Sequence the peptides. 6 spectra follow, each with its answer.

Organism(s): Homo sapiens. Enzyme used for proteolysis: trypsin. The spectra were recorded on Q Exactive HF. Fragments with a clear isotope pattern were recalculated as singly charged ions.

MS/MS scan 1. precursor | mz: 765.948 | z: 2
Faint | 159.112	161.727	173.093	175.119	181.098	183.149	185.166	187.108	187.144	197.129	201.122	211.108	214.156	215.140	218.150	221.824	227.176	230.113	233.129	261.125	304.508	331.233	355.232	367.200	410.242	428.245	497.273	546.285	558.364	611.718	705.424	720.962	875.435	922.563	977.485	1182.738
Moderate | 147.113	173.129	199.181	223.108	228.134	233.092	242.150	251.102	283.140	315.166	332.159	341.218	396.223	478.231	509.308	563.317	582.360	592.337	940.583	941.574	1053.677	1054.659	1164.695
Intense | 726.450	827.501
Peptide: YSVQLLTPANLLAK [secure, 99%]
Calculated monoisotopic mass: 1529.8817 Da; Bond coverage: 9 of 13; Organism: Homo sapiens; Order taken from the database: Y1-S2, V3-Q4, P8-A9, N10-L11
Fragment ions: 147.11: y1 | 159.11: internal SV-CO | 187.11: internal SV | 187.14: internal LT-CO | 197.13: internal LT-H2O | 199.18: internal LL-CO | 201.12: y2-NH3 | 214.16: internal QL-CO | 215.14: internal LT | 218.15: y2 | 223.11: a2 | 227.18: internal LL | 228.13: internal VQ | 233.09: b2-H2O | 242.15: internal QL | 251.10: b2 | 283.14: internal PAN | 315.17: internal SVQ | 331.23: y3 | 332.16: b3-H2O | 341.22: internal VQL | 355.23: internal QLL | 396.22: internal PANL | 478.23: b4 | 509.31: internal PANLL | 558.36: y5 | 582.36: y11-H2O++ | 726.45: y7 | 827.50: y8 | 922.56: y9-H2O | 940.58: y9 | 1053.68: y10 | 1164.70: y11-NH3

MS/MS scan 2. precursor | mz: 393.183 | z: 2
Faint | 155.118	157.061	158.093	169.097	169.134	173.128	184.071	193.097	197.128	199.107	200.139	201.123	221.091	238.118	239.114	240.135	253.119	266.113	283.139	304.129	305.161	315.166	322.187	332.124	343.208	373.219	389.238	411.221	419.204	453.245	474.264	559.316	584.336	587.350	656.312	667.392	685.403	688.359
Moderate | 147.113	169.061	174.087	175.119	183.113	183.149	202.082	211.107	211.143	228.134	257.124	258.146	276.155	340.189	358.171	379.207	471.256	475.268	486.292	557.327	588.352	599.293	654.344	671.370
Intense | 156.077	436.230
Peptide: EGYGGFR [secure, 99%]
Calculated monoisotopic mass: 784.3504 Da; Bond coverage: 6 of 6; Organism: Homo sapiens; Order taken from the database: none
Fragment ions: 158.09: y1-NH3 | 169.06: b2-H2O | 175.12: y1 | 305.16: y2-NH3 | 322.19: y2 | 332.12: b3-H2O | 379.21: y3 | 419.20: y4-NH3 | 436.23: y4 | 599.29: y5 | 656.31: y6

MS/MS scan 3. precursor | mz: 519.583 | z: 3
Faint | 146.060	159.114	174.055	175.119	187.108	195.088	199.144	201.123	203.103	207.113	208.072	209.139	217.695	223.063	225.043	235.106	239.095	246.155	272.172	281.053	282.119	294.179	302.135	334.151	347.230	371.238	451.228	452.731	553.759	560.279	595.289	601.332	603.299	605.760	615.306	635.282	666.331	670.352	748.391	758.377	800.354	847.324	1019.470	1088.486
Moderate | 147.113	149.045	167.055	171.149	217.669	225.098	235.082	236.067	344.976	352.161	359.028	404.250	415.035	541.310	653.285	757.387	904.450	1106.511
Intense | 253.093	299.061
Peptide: DHVVSDFSEHGSLK [secure, 99%]
Calculated monoisotopic mass: 1555.7267 Da; Bond coverage: 11 of 13; Organism: Homo sapiens; Order taken from the database: D1-H2, S12-L13
Fragment ions: 147.11: y1 | 159.11: internal VS-CO | 171.15: internal VV-CO | 187.11: internal VS | 195.09: internal HG | 199.14: internal VV | 201.12: internal SL | 207.11: internal FS-CO | 225.10: a2 | 235.08: b2-H2O | 235.11: internal FS | 253.09: b2 | 282.12: internal HGS | 302.14: internal VSD | 334.15: b3-H2O | 347.23: y3 | 352.16: b3 | 404.25: y4 | 451.23: b4 | 452.73: y8++ | 541.31: y5 | 553.76: y10++ | 603.30: y11++ | 605.76: b11++ | 635.28: b6-H2O | 653.29: b6 | 670.35: y6 | 757.39: y7 | 800.35: b7 | 904.45: y8 | 1019.47: y9 | 1088.49: y10-H2O | 1106.51: y10

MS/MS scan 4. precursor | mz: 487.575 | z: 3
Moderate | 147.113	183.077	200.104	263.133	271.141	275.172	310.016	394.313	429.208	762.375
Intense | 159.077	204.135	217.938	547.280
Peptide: SAAQAAAQTNSNAAGK [probable, 90%]
Calculated monoisotopic mass: 1459.7015 Da; Bond coverage: 7 of 15; Organism: Homo sapiens; Order taken from the database: S1-A2, A3-A5, A6-Q8, T9-N10, S11-A13
Fragment ions: 147.11: y1 | 159.08: b2 | 200.10: internal AQ | 204.14: y2 | 271.14: internal AAQ | 275.17: y3 | 429.21: b5 | 547.28: y6 | 762.38: y8

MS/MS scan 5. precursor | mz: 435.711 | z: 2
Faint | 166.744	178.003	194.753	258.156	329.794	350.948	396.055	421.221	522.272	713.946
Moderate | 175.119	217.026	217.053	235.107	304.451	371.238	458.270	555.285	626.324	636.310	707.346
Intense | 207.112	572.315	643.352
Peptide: YANTVM(ox)R [secure, 99%]
Calculated monoisotopic mass: 869.4065 Da; Bond coverage: 5 of 6; Organism: Homo sapiens; Order taken from the database: V5-M6
Fragment ions: 175.12: y1 | 207.11: a2 | 235.11: b2 | 258.16: y2-CH4SO | 421.22: y3 | 458.27: y4-CH4SO | 522.27: y4 | 572.32: y5-CH4SO | 636.31: y5 | 643.35: y6-CH4SO | 707.35: y6

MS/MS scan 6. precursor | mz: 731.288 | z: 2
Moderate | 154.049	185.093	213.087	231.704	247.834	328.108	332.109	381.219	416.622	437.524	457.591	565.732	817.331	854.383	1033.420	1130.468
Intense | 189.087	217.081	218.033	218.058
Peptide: SEDPDTSM(ox)DSYAK [probable, 90%]
Calculated monoisotopic mass: 1460.5613 Da; Bond coverage: 5 of 12; Organism: Homo sapiens; Order taken from the database: S1-E2, D5-T6, S7-S10, Y11-K13
Fragment ions: 185.09: internal DP-CO | 189.09: a2 | 213.09: internal DP | 217.08: b2 | 332.11: b3 | 381.22: y3 | 565.73: y10++ | 817.33: y7 | 1033.42: y9 | 1130.47: y10